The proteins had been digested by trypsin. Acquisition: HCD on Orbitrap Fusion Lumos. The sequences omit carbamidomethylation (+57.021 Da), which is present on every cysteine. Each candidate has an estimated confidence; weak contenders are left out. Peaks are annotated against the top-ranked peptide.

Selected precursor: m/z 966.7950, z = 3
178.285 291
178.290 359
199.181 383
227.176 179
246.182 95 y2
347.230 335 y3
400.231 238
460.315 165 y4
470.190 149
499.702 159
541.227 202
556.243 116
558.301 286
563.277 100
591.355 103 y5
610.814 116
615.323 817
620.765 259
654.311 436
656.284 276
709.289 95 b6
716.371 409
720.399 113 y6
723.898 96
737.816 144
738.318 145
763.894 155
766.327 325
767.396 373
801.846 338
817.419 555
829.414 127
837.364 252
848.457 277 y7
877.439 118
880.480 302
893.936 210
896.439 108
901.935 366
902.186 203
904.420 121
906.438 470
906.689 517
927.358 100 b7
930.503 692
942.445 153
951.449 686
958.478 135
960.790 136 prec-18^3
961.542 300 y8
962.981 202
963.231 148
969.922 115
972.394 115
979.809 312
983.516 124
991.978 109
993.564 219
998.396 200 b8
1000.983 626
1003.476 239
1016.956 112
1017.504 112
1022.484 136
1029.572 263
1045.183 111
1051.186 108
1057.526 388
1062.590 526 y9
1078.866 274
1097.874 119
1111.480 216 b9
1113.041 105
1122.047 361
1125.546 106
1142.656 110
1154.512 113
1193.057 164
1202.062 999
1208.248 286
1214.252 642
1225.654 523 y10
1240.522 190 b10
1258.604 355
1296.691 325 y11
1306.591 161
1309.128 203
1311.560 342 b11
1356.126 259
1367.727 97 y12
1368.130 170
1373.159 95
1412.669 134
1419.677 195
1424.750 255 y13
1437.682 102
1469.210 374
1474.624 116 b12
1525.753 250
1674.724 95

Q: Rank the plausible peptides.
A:
1) FGEM[Oxidation]EVW[Dioxidation]ALEAYGAAYTLQEMLTVK (very likely)